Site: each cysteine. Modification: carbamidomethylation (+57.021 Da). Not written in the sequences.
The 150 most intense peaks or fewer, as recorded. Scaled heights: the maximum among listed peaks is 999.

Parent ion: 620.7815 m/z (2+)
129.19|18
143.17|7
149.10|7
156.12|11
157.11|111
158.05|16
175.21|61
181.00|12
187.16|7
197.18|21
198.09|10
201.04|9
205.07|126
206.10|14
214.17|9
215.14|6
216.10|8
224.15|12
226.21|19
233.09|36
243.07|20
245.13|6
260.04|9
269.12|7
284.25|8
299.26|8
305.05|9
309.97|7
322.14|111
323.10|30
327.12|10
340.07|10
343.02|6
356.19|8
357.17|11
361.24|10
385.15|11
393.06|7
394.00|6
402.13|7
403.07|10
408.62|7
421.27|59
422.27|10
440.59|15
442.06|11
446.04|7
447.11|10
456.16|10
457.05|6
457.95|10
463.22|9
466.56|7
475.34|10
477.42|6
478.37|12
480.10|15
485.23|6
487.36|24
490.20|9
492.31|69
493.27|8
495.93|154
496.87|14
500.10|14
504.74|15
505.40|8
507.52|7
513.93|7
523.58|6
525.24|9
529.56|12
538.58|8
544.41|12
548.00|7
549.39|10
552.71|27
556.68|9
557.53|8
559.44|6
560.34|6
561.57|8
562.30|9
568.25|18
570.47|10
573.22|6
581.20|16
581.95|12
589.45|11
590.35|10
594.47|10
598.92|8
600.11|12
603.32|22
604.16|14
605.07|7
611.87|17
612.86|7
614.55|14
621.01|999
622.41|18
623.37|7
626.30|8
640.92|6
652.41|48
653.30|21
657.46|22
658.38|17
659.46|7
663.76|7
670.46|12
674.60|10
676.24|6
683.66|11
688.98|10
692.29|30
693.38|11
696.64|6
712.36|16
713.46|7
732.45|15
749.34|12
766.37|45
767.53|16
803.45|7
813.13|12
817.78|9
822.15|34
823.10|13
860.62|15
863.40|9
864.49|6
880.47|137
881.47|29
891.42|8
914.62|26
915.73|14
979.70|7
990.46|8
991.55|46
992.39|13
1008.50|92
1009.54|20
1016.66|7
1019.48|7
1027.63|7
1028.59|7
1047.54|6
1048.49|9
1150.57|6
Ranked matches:
1. TMQNNCAVFR: confident, 99%
Calculated mass: 1239.5489 Da | Precursor mass error: -0.3 ppm | Cleavages seen: 8 of 9 | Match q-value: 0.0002 | Measured neutral mass: 1239.548 Da | Order taken from the database: T1-M2
Annotation: y1 (175.21); y2 (322.14); y3 (421.27); y4 (492.31); y5 (652.41); y6 (766.37); y7 (880.47); y8 (1008.50); y8(2+) (504.74); b2 (233.09); b3 (361.24); y1-18 (157.11); y7-17 (863.40); b9-18 (1048.49); a2 (205.07); prec-18(2+) (611.87); y3 M+1 (422.27); y4 M+1 (493.27); y5 M+1 (653.30); y6 M+1 (767.53); y7 M+1 (881.47); y8 M+1 (1009.54)

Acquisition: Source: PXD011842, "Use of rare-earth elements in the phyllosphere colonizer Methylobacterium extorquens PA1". This one is from Methylorubrum extorquens PA1. Sample conditions: strain: PA1; material: bacterial cells. The sample was digested using trypsin. The instrument in this experiment was Orbitrap Fusion; ions were fragmented by HCD. The fragment scans are low resolution (about ±0.5 m/z).